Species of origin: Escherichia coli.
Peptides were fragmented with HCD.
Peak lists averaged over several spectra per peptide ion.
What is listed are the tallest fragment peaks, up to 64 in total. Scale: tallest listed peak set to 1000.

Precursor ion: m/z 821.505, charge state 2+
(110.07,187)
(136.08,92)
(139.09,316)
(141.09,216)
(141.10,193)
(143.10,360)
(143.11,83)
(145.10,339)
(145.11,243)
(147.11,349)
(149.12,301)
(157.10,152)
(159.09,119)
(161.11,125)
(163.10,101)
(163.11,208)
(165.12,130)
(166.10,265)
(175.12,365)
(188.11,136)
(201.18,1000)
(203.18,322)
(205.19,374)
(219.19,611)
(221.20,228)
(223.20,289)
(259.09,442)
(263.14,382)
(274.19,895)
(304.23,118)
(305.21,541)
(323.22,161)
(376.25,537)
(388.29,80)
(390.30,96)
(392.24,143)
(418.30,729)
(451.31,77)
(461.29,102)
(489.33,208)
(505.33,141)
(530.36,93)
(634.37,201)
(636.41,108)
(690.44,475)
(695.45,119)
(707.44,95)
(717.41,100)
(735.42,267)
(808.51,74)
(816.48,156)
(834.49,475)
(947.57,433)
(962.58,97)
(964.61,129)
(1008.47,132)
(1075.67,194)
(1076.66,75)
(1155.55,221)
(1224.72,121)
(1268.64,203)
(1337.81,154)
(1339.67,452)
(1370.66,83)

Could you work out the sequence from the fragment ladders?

The 2+ precursor ion, m/z 821.505, has neutral mass 1640.995 Da.

y ladder, read from the C-terminal end, beginning with water plus a proton (19.018):
y2 263.14: +244.12 = a gap (could be F + P, or L/I + M, in either order)
y3 695.45: +432.31 = K(+304.21)
y? 1224.72: +529.27 = an open gap
From the last y ion to the intact peptide (MH+): 417.28 = L/I with the terminal +304.21

The b series is read from the N-terminus and starts from a proton (1.007):
b1 418.30: +417.29 = L/I with the terminal +304.21
b2 505.33: +87.03 = S
b3 634.37: +129.04 = E
b4 735.42: +101.05 = T
b5 834.49: +99.07 = V
b6 947.57: +113.08 = L/I
From the final b ion to the whole peptide (MH+ minus water): 676.42 = an open gap

Putting the steps together: (+304.21)-LSETVLK(+304.21){244.12}. This is not a full sequence. Read L as L or I.

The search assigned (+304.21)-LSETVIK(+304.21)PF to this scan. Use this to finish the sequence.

- PF: calculated 244.121, observed 244.12
The peptide's calculated mass is 1640.996 Da.

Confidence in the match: 99%
Peaks accounted for: 418.30 b(1); 305.21 whole tag; 690.44 b(7)(2+); 834.49 b(5); 947.57 b(6); 263.14 y(2); 735.42 b(4); 634.37 b(3); 816.48 b(5)-H2O; 505.33 b(2); 1224.72 y(8); 695.45 y(3); 717.41 b(4)-H2O; 390.30 a(1)